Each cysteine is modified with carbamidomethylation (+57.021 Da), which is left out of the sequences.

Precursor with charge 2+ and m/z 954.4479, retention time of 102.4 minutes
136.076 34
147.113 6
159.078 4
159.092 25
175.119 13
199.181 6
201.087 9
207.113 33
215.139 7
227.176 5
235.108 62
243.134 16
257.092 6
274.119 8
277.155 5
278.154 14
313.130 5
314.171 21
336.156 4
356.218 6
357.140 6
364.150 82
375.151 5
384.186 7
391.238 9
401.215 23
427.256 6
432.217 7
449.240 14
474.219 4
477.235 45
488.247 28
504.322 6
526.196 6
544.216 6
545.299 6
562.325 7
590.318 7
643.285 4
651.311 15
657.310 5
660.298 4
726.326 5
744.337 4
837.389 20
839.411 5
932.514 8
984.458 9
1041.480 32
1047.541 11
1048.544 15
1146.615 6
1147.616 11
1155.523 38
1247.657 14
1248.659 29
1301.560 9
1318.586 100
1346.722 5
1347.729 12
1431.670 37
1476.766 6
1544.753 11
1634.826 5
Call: YAELIYNGFWYSPER
Reliability: near certain, 99%
Molecular formula: C92H122N20O25
Calculated mass: 1906.8890 Da
Explained intensity: 75%
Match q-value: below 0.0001
From protein: Argininosuccinate synthase (argG, A1AZB7)
Protein positions: 314-328
Protein's organism: Paracoccus denitrificans
Neutral mass: 1906.881 Da
Order not fixed by the main ion series: Y1-A2, P13-E14
Identified fragments: y1 at 175.12, y3 at 401.22, y4 at 488.25, y5 at 651.31, y6 at 837.39, y7 at 984.46, y8 at 1041.48, y9 at 1155.52, y10 at 1318.59, y11 at 1431.67, y12 at 1544.75, b2 at 235.11, b3 at 364.15, b4 at 477.24, b5 at 590.32, y3-NH3 at 384.19, y10-NH3 at 1301.56, a2 at 207.11, a3 at 336.16, a4 at 449.24, a5 at 562.33, int LI-CO at 199.18, int AE at 201.09, int EL-CO at 215.14, int LI at 227.18, int EL at 243.13, int IY at 277.16, int AEL at 314.17, int ELI at 356.22, int AELI at 427.26, imm Y at 136.08, imm W at 159.09
Probably mixed in: WSGTEVTVDGEELLIMK (2+), giving y1 at 147.11, b2 at 274.12, y2 at 278.15, y3 at 391.24, y4 at 504.32, b6 at 660.30, y8 at 932.51, y9 at 1047.54, y10 at 1146.62, y11 at 1247.66, y12 at 1346.72

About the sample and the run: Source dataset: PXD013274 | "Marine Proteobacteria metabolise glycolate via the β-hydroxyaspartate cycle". Derived from Paracoccus denitrificans PD1222. Conditions of this sample: strain: PD1222; material: cells; time: mid-exponential phase; extract: SDS lysate, tryptic peptides (SP3). The proteins were cleaved with trypsin. Recorded on Q Exactive.